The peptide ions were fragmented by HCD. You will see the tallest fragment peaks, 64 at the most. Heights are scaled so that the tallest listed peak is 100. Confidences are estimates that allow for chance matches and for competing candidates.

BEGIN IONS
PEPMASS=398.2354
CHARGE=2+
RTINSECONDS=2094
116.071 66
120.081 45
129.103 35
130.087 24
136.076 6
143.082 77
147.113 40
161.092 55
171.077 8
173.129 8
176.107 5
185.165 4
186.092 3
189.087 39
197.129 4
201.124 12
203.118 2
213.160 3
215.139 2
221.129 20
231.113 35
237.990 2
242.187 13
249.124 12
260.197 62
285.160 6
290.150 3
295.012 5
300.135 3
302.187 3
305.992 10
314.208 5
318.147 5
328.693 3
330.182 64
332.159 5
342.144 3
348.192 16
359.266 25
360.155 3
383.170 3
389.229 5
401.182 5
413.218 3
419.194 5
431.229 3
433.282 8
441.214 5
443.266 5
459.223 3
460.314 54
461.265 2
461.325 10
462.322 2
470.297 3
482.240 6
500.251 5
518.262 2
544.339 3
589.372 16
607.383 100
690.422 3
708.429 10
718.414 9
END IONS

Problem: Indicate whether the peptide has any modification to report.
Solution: No reportable modification.

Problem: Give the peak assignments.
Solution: imm(F) 120.081, y1-H2O 129.103, y1-NH3 130.087, y1 147.113, a2 161.092, b2-H2O 171.077, int TV-CO 173.129, int VL-CO 185.165, b2 189.087, int TV 201.124, int VL 213.160, int TF-CO 221.129, int TF-H2O 231.113, y2-H2O 242.187, int TF 249.124, y2 260.197, int TVL 314.208, b3-H2O 318.147, int FTV-H2O 330.182, int FTV 348.192, y3 359.266, p-H2O^2 389.229, b4-H2O 419.194, y4 460.314, b5-H2O 518.262, y5-H2O 589.372, y5 607.383, y6-H2O 690.422, y6 708.429

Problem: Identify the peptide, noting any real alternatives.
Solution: STFTVLK (confident)

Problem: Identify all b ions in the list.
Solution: b2.